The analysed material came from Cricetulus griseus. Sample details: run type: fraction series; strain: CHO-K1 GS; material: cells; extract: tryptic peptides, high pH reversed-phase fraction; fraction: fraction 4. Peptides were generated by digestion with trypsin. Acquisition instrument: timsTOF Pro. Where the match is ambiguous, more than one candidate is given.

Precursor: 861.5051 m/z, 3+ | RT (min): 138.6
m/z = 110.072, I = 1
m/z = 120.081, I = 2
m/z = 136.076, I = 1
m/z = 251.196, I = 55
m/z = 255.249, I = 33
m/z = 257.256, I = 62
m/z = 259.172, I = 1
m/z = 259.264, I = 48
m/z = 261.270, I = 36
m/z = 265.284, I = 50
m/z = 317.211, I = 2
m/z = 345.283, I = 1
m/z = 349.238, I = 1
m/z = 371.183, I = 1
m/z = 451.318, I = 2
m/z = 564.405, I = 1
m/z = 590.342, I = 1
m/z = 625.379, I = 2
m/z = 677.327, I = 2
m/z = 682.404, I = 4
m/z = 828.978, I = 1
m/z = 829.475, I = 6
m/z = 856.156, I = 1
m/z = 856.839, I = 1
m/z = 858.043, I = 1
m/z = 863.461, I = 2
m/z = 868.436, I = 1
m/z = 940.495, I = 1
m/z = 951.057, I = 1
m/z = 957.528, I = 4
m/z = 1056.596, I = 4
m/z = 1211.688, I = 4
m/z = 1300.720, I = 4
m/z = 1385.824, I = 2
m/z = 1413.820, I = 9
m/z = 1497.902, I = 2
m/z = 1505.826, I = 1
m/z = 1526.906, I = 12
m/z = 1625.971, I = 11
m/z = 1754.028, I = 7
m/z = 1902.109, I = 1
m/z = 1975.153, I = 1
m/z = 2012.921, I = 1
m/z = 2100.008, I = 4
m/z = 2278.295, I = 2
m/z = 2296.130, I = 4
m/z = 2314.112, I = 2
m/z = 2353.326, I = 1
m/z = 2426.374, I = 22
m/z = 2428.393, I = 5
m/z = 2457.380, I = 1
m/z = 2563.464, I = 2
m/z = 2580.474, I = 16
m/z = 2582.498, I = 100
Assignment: [+304.2071]-GIDYDK[+304.2071]LIVQFGSSK[+304.2071]
Confidence in the match: fairly confident
Molecular formula: C100[13C]21H195N21[15N]6O33
Monoisotopic mass: 2581.4937 Da
Precursor mass error: -0.1 ppm
Explained intensity: 32%
Cleavages seen: 9 of 14
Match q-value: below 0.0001
Source protein: Tryptophan--tRNA ligase, cytoplasmic (Wars1, A0A8C2MNR7)
Location: 101-115
Species: Cricetulus griseus
Precursor neutral mass: 2581.493 Da
Residues whose order the peaks leave open: G1-D3, Y4-D5, K6-L7
Ion assignments: {"451.32": "y1 +K[+304.2071]", "625.38": "y3 +SS", "682.40": "y4 +G", "829.48": "y5 +F", "957.53": "y6 +Q", "1056.60": "y7 +V", "858.04": "y10^2+ +K[+304.2071]LI", "590.34": "b3 +[+304.2071]-GID", "868.44": "b5 +YD", "1413.82": "b7 +K[+304.2071]L", "1526.91": "b8 +I", "1625.97": "b9 +V", "1754.03": "b10 +Q", "951.06": "b11^2+ +F", "940.50": "y6-NH3", "1975.15": "y12-H2O", "1385.82": "a7", "2582.50": "precursor", "120.08": "imm. F", "136.08": "imm. Y"}